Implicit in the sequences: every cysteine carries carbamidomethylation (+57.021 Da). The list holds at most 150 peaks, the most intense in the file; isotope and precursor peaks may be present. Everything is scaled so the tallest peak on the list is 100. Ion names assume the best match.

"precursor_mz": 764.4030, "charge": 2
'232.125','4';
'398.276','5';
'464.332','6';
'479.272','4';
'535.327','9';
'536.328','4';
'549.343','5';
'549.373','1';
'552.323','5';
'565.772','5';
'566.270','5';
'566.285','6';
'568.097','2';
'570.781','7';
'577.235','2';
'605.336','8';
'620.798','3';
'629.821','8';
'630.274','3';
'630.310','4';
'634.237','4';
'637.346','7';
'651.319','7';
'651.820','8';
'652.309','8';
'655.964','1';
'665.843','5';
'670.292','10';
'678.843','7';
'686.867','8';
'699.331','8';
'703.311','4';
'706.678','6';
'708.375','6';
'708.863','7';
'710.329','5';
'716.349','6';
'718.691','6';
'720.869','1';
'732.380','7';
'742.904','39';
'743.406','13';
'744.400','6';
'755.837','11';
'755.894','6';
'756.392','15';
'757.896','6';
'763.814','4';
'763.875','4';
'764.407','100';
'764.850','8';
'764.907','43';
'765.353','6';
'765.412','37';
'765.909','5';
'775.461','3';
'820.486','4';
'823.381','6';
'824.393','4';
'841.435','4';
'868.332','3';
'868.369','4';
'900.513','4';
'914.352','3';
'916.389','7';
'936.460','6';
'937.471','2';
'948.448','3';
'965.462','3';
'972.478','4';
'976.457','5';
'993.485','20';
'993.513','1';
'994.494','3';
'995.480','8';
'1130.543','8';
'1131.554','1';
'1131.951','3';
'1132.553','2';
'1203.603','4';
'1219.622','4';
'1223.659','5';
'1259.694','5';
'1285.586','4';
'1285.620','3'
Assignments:
- 823.38: y6
- 936.46: y7 +I
- 993.49: y8 +G
- 1130.54: y9 +H
- 565.77: y9 2+
- 651.32: y10 2+ +K[+43.0058]
- 398.28: b3 +ILK[+43.0058]
- 535.33: b4 +H
- 976.46: y8-NH3
- 755.89: p-NH3 2+
- 764.41: p 2+
- 536.33: b4 isotope
- 566.27: y9 2+ isotope
- 651.82: y10 2+ isotope
- 764.91: p 2+ isotope
- 765.41: p 2+ 2nd isotope
- 765.91: p 2+ 3rd isotope
- 937.47: y7 isotope
- 994.49: y8 isotope
- 1131.55: y9 isotope
Top candidate: ILK[+43.0058]HGINCFINR [unlikely]; or [+43.0058]-ILKHGINCFINR [unlikely]
The peaks do not settle the modification site.
Precursor neutral mass: 1526.791 Da

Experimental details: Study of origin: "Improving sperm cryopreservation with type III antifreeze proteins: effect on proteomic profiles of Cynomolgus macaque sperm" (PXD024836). Sample details: organism: Macaca fascicularis; material: sperm. The peptides come from proteins digested with trypsin. Analysis was carried out on timsTOF Pro.